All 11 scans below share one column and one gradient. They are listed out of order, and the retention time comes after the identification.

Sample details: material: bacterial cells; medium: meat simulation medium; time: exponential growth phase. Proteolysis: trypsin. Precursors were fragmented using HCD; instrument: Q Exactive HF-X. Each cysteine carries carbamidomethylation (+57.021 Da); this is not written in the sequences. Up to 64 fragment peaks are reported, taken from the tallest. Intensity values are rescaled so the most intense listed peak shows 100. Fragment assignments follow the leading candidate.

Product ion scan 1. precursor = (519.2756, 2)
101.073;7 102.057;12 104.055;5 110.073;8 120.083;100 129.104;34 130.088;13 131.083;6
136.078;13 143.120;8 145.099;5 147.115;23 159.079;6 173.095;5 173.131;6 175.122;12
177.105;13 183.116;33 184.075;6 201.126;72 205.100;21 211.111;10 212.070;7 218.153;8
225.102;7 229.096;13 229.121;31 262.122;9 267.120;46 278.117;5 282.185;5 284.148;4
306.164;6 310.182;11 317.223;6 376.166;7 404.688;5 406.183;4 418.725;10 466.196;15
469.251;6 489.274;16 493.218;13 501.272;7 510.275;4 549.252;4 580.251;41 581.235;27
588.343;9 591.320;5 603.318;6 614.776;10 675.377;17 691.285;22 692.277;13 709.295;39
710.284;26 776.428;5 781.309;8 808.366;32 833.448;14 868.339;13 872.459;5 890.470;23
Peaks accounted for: F immonium 120.083 | y1-H2O 129.104 | y1-NH3 130.088 | y1 147.115 | a2 177.105 | y2-NH3 201.126 | b2 205.100 | y2 218.153 | b3 262.122 | y3 317.223 | y5 489.274 | parent-H2O²⁺ 510.275 | y6 588.343 | y7 675.377 | y8 776.428 | y9 833.448 | y10-H2O 872.459 | y10 890.470
What it could be:
1. FGGTSVGDVAK [almost certain]
RT (min): 34.1

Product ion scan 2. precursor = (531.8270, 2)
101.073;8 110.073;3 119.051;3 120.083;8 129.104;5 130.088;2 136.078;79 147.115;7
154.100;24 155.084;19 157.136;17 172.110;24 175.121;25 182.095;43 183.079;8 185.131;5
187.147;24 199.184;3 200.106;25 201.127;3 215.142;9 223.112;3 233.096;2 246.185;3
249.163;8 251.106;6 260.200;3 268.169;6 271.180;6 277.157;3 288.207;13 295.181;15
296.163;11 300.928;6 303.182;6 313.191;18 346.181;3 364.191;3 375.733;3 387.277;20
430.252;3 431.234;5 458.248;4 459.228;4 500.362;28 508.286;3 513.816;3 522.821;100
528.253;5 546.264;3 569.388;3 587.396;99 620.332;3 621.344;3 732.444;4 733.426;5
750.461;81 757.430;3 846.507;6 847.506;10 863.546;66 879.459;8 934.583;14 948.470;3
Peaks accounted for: a1 101.073 | Y immonium 136.078 | int. AL-CO 157.136 | a2 172.110 | y1 175.121 | b2-H2O 182.095 | b2-NH3 183.079 | int. AL 185.131 | b2 200.106 | int. SL 201.127 | int. YS-CO 223.112 | int. YS-H2O 233.096 | int. LY-CO 249.163 | int. YS 251.106 | y2-NH3 271.180 | int. LY 277.157 | y2 288.207 | b3-H2O 295.181 | b3-NH3 296.163 | b3 313.191 | int. LYS-H2O 346.181 | int. LYS 364.191 | y6²⁺ 375.733 | y3 387.277 | b4-H2O 458.248 | b4-NH3 459.228 | y4 500.362 | parent-H2O²⁺ 522.821 | b5-NH3 546.264 | y5-H2O 569.388 | y5 587.396 | y6-H2O 732.444 | y6 750.461 | b7-H2O 757.430 | y7 863.546 | y8 934.583
What it could be:
1. QALYSLVLR [almost certain]
RT (min): 53.3

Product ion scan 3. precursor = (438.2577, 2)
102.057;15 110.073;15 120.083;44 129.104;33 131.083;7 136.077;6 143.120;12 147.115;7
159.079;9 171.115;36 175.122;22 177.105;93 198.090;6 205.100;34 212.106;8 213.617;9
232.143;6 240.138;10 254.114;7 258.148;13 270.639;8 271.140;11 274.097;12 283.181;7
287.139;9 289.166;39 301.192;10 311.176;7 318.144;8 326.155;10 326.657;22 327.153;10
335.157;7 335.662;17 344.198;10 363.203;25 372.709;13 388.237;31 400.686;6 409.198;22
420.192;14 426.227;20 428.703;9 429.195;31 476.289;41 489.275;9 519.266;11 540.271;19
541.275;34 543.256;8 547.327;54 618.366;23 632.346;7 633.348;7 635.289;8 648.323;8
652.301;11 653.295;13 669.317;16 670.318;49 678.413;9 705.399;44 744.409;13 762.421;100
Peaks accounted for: a2 143.120 | b2 171.115 | y1 175.122 | b3-H2O 240.138 | b3 258.148 | int. GSAA 287.139 | b4-H2O 311.176 | y7-H2O²⁺ 344.198 | y3 363.203 | y8-H2O²⁺ 372.709 | y4 476.289 | y5 547.327 | y6 618.366 | y7 705.399 | y8-H2O 744.409 | y8 762.421
What it could be:
1. IGSAAITSR [almost certain]
RT (min): 29.4

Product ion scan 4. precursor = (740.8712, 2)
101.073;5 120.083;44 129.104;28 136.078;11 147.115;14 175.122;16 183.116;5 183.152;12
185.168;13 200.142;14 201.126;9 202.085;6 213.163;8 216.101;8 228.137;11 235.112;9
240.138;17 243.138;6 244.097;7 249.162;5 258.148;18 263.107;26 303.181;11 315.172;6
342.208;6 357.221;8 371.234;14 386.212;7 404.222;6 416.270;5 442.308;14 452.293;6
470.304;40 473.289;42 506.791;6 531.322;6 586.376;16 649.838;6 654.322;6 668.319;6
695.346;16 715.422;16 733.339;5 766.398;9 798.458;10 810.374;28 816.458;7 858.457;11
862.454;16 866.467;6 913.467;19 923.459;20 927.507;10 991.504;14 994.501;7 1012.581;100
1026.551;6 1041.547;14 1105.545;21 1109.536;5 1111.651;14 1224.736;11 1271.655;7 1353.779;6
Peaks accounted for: Q immonium 101.073 | F immonium 120.083 | y1 175.122 | a2 235.112 | b2 263.107 | y2 303.181 | y3 416.270 | y4 473.289 | y5 586.376 | y6 715.422 | y7-CH4SO 798.458 | y7 862.454 | y8-CH4SO 927.507 | y8 991.504 | y9-CH4SO 1041.547 | y9 1105.545
What it could be:
1. FDINEM(+15.99)EIGLQR [almost certain]
Apparently also in the isolation window: KEIVPVGEVGDLVK/2 at m/z 741.44, with y1 147.115 | b2 258.148 | b3 371.234 | b4 470.304 | y5 531.322 | y8 816.458 | y10 1012.581 | y11 1111.651 | y12 1224.736 | y13 1353.779
RT (min): 48.6

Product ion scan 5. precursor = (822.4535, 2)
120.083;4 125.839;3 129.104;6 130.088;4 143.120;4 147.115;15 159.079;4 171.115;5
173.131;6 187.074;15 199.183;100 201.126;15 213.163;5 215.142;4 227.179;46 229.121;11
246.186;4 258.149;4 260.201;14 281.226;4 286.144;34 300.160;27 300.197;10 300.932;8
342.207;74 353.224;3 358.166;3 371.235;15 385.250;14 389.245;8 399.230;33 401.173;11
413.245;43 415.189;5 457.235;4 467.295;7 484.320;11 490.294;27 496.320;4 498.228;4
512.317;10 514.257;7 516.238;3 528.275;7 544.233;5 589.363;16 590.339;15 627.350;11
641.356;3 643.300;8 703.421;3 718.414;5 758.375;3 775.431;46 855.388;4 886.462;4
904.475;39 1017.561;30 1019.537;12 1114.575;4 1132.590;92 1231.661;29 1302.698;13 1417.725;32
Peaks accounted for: y1-H2O 129.104 | y1-NH3 130.088 | int. AV-CO 143.120 | y1 147.115 | int. DA-CO 159.079 | int. AV 171.115 | int. VT-CO 173.131 | int. DA 187.074 | a2 199.183 | int. VT 201.126 | b2 227.179 | int. LD 229.121 | y2 260.201 | int. DAV 286.144 | int. LDA 300.160 | b3 342.207 | int. DLE 358.166 | y3-H2O 371.235 | a4 385.250 | y3 389.245 | int. LDAV 399.230 | int. DAVD 401.173 | b4 413.245 | int. DLEG 415.189 | int. VDLE 457.235 | a5 484.320 | y4 490.294 | b5 512.317 | y5 589.363 | b6 627.350 | y6 718.414 | y7 775.431 | y8-H2O 886.462 | y8 904.475 | y9 1017.561 | y10-H2O 1114.575 | y10 1132.590 | y11 1231.661 | y12 1302.698 | y13 1417.725
What it could be:
1. LLDAVDLEGEVTELK [almost certain]
RT (min): 57.7

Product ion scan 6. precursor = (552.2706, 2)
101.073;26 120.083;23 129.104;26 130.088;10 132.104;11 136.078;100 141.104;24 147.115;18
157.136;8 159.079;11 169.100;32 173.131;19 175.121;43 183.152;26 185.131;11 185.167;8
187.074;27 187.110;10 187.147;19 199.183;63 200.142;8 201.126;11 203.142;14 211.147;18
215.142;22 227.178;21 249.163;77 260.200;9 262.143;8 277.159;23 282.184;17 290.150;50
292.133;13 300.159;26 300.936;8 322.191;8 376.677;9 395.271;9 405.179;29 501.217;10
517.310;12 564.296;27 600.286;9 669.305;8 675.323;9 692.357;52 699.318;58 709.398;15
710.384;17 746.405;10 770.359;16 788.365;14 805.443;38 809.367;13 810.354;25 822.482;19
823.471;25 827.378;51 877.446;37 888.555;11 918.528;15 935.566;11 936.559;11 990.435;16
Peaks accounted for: Q immonium 101.073 | F immonium 120.083 | Y immonium 136.078 | y1 175.121 | a2 249.163 | b2 277.159 | y2 290.150 | y3 405.179 | y5 699.318 | y6-H2O 809.367 | y6-NH3 810.354 | y6 827.378
What it could be:
1. LYQFFDDR [almost certain]
RT (min): 49.5

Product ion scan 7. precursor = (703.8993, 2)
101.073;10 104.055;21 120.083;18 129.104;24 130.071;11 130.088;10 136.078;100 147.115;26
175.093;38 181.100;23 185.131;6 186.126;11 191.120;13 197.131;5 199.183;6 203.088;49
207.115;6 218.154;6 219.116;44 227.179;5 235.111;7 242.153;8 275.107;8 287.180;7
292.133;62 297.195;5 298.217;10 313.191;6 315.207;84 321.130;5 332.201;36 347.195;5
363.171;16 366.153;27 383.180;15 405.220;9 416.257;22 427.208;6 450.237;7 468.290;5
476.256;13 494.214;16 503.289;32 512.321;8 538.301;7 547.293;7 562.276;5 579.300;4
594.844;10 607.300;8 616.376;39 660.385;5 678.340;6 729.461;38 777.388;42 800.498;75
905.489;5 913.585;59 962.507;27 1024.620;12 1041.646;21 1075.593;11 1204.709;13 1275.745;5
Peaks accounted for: Q immonium 101.073 | M immonium 104.055 | y1-H2O 129.104 | y1-NH3 130.088 | Y immonium 136.078 | y1 147.115 | a2 175.093 | int. LA 185.131 | int. IL-CO 199.183 | b2 203.088 | int. AY-CO 207.115 | y2 218.154 | int. IL 227.179 | int. AY 235.111 | int. QL 242.153 | int. YQ 292.133 | y3-H2O 297.195 | int. LAI 298.217 | int. QLA 313.191 | y3 315.207 | int. AYQ 363.171 | b3 366.153 | int. YQL 405.220 | y4 416.257 | int. AYQL 476.256 | b4 494.214 | y5 503.289 | y10-H2O²⁺ 512.321 | a5 579.300 | b5 607.300 | y6 616.376 | b6 678.340 | y7 729.461 | y8 800.498 | y9 913.585 | y10-NH3 1024.620 | y10 1041.646 | y11 1204.709 | y12 1275.745
What it could be:
1. MAYQLAILSTPAK [almost certain]
RT (min): 53.8

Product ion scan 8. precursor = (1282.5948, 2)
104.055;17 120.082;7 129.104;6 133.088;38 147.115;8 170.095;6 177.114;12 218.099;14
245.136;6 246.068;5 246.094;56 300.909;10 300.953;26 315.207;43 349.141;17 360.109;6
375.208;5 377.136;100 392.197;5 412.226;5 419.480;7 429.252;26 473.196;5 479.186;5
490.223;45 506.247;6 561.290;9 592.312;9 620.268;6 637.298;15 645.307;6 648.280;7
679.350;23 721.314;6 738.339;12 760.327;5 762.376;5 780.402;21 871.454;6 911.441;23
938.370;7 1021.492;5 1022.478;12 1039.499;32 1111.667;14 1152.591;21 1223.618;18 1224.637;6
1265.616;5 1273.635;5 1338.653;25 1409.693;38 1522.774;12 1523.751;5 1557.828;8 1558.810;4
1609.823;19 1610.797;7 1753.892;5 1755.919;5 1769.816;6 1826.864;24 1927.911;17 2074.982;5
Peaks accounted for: M immonium 104.055 | F immonium 120.082 | y1-H2O 129.104 | y1 147.115 | a2 218.099 | int. ML 245.136 | b2 246.094 | y3 315.207 | a3 349.141 | b3-NH3 360.109 | b3 377.136 | y4-NH3 412.226 | y4 429.252 | b4-NH3 473.196 | b4 490.223 | y5 592.312 | b5-NH3 620.268 | b5 637.298 | y6 679.350 | b6-NH3 721.314 | b6 738.339 | y7 780.402 | y8 911.441 | b8-NH3 938.370 | y9-H2O 1021.492 | y9-NH3 1022.478 | y9 1039.499 | y10 1152.591 | y11 1223.618 | y12 1338.653 | y13 1409.693 | y14 1522.774 | y15 1609.823 | y17 1826.864 | y18 1927.911 | y19 2074.982
What it could be:
1. NMMLFTGCSIADAIQMTSYNPAK [highly likely]
RT (min): 64.6

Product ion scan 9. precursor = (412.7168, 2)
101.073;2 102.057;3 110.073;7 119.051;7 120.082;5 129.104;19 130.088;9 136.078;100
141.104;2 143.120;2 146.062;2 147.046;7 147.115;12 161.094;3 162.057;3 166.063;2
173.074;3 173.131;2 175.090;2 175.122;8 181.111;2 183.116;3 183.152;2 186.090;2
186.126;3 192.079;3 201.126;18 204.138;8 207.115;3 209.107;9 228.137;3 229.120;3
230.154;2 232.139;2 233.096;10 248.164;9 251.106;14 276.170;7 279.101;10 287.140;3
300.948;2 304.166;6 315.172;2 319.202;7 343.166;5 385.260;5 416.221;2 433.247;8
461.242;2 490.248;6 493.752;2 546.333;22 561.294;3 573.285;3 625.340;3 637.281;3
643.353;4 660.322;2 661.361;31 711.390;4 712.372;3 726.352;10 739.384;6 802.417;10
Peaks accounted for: y1-H2O 129.104 | y1-NH3 130.088 | Y immonium 136.078 | y1 147.115 | int. NA 186.090 | int. DL-CO 201.126 | int. LN 228.137 | int. DL 229.120 | y2-H2O 230.154 | y2 248.164 | a2 251.106 | b2 279.101 | int. NAT 287.140 | y3 319.202 | int. DLN 343.166 | y4-NH3 416.221 | y4 433.247 | y5 546.333 | y6-H2O 643.353 | y6 661.361
What it could be:
1. YDLNATK [almost certain]
RT (min): 29.8

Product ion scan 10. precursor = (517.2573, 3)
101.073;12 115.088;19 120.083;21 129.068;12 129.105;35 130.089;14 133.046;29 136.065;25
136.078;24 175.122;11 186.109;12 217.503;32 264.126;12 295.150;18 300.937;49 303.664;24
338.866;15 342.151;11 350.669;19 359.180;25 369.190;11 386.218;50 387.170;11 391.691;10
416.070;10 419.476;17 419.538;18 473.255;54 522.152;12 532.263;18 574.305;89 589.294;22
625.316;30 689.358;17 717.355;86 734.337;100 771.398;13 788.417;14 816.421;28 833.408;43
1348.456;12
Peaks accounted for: Q immonium 101.073 | F immonium 120.083 | C(cam) immonium 133.046 | y1 175.122 | b5²⁺ 295.150 | b6-NH3²⁺ 350.669 | b6²⁺ 359.180 | y3-NH3 369.190 | y3 386.218 | y4 473.255 | y5 574.305 | b5 589.294 | a6 689.358 | b6 717.355 | y6 734.337 | b7 816.421 | y7 833.408
What it could be:
1. FRNNGQVCTSPNR [almost certain]
RT (min): 24.0

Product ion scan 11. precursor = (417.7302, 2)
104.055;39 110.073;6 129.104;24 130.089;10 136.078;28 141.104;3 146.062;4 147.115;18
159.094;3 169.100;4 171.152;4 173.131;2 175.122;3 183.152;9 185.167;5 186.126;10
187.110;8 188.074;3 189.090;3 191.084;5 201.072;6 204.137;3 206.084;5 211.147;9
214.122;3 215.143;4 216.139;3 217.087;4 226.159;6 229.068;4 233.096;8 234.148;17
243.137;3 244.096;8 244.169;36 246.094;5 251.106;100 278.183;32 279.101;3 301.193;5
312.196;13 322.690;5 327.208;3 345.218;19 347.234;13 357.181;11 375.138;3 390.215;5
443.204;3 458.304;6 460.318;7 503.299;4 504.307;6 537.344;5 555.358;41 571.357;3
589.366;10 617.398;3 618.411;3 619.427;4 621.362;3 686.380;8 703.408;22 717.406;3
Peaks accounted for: M immonium 104.055 | y1-H2O 129.104 | y1-NH3 130.089 | y1 147.115 | y2-H2O 216.139 | b2-NH3 229.068 | y2 234.148 | b2 246.094 | y3 347.234 | int. NEL 357.181 | b3 375.138 | y4 460.318 | y5-H2O 571.357 | y5 589.366 | y6-NH3 686.380 | y6 703.408
What it could be:
1. MNELLSK [almost certain]
RT (min): 34.1